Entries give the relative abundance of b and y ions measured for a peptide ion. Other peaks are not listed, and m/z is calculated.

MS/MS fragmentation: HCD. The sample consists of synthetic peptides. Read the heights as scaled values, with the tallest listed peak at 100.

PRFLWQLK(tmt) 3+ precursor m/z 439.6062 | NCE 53
x=254.161 y=100 b(2)
x=376.276 y=49 y(1)
x=401.230 y=22 b(3)
x=489.360 y=17 y(2)
x=514.314 y=9 b(4)
x=700.393 y=1 b(5)

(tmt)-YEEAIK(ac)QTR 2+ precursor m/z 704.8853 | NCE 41
x=175.119 y=100 y(1)
x=276.167 y=22 y(2)
x=393.234 y=37 b(1)
x=404.225 y=10 y(3)
x=522.276 y=38 b(2)
x=574.331 y=9 y(4)
x=651.319 y=51 b(3)
x=687.415 y=6 y(5)
x=722.356 y=67 b(4)
x=758.452 y=14 y(6)
x=835.440 y=19 b(5)
x=887.495 y=7 y(7)
x=1005.545 y=4 b(6)
x=1234.652 y=3 b(8)

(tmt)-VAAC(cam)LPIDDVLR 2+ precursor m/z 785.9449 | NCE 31
x=175.119 y=51 y(1)
x=288.203 y=6 y(2)
x=329.239 y=84 b(1)
x=387.271 y=92 y(3)
x=400.276 y=47 b(2)
x=471.313 y=37 b(3)
x=502.298 y=94 y(4)
x=617.325 y=5 y(5)
x=631.344 y=47 b(4)
x=730.409 y=2 y(6)
x=744.428 y=100 b(5)
x=827.462 y=55 y(7)
x=940.546 y=15 y(8)
x=954.564 y=12 b(7)
x=1069.591 y=53 b(8)
x=1100.577 y=27 y(9)
x=1171.614 y=32 y(10)
x=1184.618 y=58 b(9)
x=1242.651 y=87 y(11)
x=1283.687 y=13 b(10)
x=1396.771 y=16 b(11)

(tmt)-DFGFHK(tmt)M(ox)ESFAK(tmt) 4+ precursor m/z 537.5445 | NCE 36
x=224.160 y=1 y(2)^2+
x=297.694 y=1 y(3)^2+
x=345.197 y=27 b(1)
x=376.276 y=57 y(1)
x=397.562 y=58 b(6)^3+
x=417.211 y=39 b(5)^2+
x=446.574 y=19 b(7)^3+
x=447.313 y=85 y(2)
x=484.608 y=9 y(8)^3+
x=489.588 y=24 b(8)^3+
x=492.266 y=7 b(2)
x=518.599 y=18 b(9)^3+
x=549.287 y=48 b(3)
x=567.622 y=3 b(10)^3+
x=591.301 y=2 b(11)^3+
x=594.381 y=50 y(3)
x=595.840 y=18 b(6)^2+
x=601.660 y=2 y(11)^3+
x=657.878 y=14 y(7)^2+
x=669.357 y=15 b(7)^2+
x=681.413 y=57 y(4)
x=696.355 y=100 b(4)
x=733.879 y=3 b(8)^2+
x=777.395 y=3 b(9)^2+
x=810.456 y=25 y(5)
x=833.414 y=6 b(5)
x=886.448 y=5 b(11)^2+
x=957.491 y=5 y(6)

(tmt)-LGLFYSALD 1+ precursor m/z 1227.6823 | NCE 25
x=343.254 y=22 b(1)
x=400.276 y=11 b(2)
x=513.360 y=39 b(3)
x=660.428 y=62 b(4)
x=823.492 y=67 b(5)
x=885.435 y=2 y(8)
x=910.524 y=49 b(6)
x=981.561 y=80 b(7)
x=1094.645 y=100 b(8)

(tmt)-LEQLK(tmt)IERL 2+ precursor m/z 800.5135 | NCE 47
x=288.203 y=46 y(2)
x=343.254 y=73 b(1)
x=417.246 y=20 y(3)
x=444.297 y=33 y(5)^2+
x=472.297 y=83 b(2)
x=530.330 y=12 y(4)
x=535.852 y=20 b(5)^2+
x=592.394 y=7 b(6)^2+
x=600.355 y=100 b(3)
x=656.916 y=6 b(7)^2+
x=713.440 y=50 b(4)
x=887.588 y=12 y(5)
x=1000.672 y=11 y(6)
x=1128.730 y=10 y(7)
x=1257.773 y=17 y(8)

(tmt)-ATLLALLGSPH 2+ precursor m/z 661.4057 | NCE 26
x=156.077 y=10 y(1)
x=253.130 y=100 y(2)
x=301.207 y=2 b(1)
x=340.162 y=8 y(3)
x=397.183 y=15 y(4)
x=402.255 y=2 b(2)
x=510.267 y=8 y(5)
x=515.339 y=3 b(3)
x=623.351 y=3 y(6)
x=628.423 y=6 b(4)
x=694.388 y=3 y(7)
x=699.460 y=13 b(5)
x=812.544 y=19 b(6)
x=925.628 y=13 b(7)
x=982.650 y=11 b(8)
x=1069.682 y=38 b(9)
x=1166.735 y=2 b(10)

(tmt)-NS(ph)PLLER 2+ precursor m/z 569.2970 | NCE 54
x=175.119 y=100 y(1)
x=304.162 y=12 y(2)
x=344.213 y=44 b(1)
x=417.246 y=7 y(3)
x=511.211 y=2 b(2)
x=530.330 y=3 y(4)
x=627.382 y=12 y(5)

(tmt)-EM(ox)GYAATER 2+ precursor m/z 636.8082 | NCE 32
x=175.119 y=100 y(1)
x=304.162 y=6 y(2)
x=359.213 y=37 b(1)
x=405.209 y=4 y(3)
x=506.248 y=5 b(2)
x=547.283 y=9 y(5)
x=710.347 y=5 y(6)
x=726.333 y=13 b(4)
x=767.368 y=25 y(7)
x=797.370 y=24 b(5)
x=868.407 y=36 b(6)
x=914.404 y=12 y(8)
x=969.455 y=15 b(7)
x=1098.497 y=35 b(8)

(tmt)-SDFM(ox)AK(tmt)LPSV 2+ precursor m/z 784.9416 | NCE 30
x=205.118 y=2 y(2)
x=302.171 y=25 y(3)
x=317.202 y=11 b(1)
x=415.255 y=6 y(4)
x=432.229 y=56 b(2)
x=577.818 y=34 b(6)^2+
x=579.298 y=10 b(3)
x=626.844 y=2 y(9)^2+
x=634.360 y=100 b(7)^2+
x=682.886 y=4 b(8)^2+
x=726.402 y=14 b(9)^2+
x=772.513 y=12 y(5)
x=797.370 y=4 b(5)
x=843.550 y=7 y(6)
x=990.586 y=2 y(7)
x=1137.654 y=6 y(8)
x=1154.628 y=3 b(6)
x=1267.712 y=3 b(7)

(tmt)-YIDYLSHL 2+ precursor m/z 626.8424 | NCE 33
x=269.161 y=98 y(2)
x=356.193 y=40 y(3)
x=393.234 y=13 b(1)
x=469.277 y=10 y(4)
x=506.318 y=12 b(2)
x=561.295 y=23 b(7)^2+
x=621.345 y=80 b(3)
x=632.340 y=12 y(5)
x=784.408 y=65 b(4)
x=897.492 y=70 b(5)
x=984.524 y=100 b(6)

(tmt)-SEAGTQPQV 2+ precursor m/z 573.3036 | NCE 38
x=118.086 y=3 y(1)
x=246.145 y=13 y(2)
x=317.202 y=8 b(1)
x=343.198 y=78 y(3)
x=446.245 y=21 b(2)
x=517.282 y=25 b(3)
x=574.303 y=40 b(4)
x=675.351 y=53 b(5)
x=803.410 y=100 b(6)